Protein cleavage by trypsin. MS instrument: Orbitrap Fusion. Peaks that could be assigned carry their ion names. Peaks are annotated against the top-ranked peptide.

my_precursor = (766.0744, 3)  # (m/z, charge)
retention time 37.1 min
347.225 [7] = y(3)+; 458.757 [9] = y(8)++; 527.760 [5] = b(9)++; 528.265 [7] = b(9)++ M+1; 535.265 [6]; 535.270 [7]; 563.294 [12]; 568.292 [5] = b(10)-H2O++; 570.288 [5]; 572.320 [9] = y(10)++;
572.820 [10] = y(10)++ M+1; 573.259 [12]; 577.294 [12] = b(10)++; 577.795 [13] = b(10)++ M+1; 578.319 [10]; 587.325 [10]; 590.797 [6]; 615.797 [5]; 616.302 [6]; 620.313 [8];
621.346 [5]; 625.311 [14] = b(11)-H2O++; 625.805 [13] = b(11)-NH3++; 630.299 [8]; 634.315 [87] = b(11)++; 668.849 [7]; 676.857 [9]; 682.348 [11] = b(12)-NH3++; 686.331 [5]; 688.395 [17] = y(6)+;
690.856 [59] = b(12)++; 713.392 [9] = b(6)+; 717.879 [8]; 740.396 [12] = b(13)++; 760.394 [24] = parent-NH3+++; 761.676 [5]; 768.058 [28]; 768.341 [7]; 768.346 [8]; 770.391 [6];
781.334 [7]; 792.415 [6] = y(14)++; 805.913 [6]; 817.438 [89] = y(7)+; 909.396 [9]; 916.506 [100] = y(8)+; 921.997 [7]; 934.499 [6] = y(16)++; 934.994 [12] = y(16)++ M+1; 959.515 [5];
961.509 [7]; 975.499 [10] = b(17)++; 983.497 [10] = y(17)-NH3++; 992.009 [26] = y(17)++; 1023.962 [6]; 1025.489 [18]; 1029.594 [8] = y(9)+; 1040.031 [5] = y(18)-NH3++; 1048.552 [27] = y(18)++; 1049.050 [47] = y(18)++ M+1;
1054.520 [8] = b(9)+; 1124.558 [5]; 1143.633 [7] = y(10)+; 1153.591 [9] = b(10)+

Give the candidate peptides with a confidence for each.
{"SLLDQRPDEVNIVENNIVTK": 0.99}